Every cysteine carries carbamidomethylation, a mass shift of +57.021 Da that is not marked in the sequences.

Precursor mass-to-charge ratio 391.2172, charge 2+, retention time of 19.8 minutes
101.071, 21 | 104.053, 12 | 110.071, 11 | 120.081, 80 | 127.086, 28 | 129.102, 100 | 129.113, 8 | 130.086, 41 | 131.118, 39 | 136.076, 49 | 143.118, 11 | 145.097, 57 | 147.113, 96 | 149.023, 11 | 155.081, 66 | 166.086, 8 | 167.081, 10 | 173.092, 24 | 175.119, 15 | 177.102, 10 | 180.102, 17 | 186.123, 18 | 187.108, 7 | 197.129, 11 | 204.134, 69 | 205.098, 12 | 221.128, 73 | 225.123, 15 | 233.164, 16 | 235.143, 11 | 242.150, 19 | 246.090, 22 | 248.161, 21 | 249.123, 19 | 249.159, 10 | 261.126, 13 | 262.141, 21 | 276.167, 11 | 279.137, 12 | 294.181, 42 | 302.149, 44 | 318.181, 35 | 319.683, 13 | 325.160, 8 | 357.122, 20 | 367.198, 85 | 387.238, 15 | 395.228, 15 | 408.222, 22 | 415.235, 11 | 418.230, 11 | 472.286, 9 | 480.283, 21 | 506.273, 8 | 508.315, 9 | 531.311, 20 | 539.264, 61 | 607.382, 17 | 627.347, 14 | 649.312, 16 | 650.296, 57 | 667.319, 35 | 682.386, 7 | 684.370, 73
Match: PGFIYGK [confident]
Precursor error: +3.6 ppm; Bond coverage: 6 of 6; Precursor neutral mass: 780.420 Da
Fragment ions:
immonium F 120.081
a2 127.086
y1-H2O 129.102
y1-NH3 130.086
immonium Y 136.076
y1 147.113
b2 155.081
y2-H2O 186.123
y2-NH3 187.108
y2 204.134
b3 302.149
int(GFI) 318.181
y3 367.198
a4 387.238
b4 415.235
y4 480.283
y5 627.347
y6 684.370

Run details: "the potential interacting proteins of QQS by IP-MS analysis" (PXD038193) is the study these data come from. The sample was taken from Arabidopsis thaliana. Experimental condition: material: anthers; time: flower stage 12-15; genotype: QQS overexpression (35S:QQS-Flag); extract: anti-FLAG immunoprecipitation. The protease here was trypsin. The spectra come from LTQ, and fragmentation was by HCD.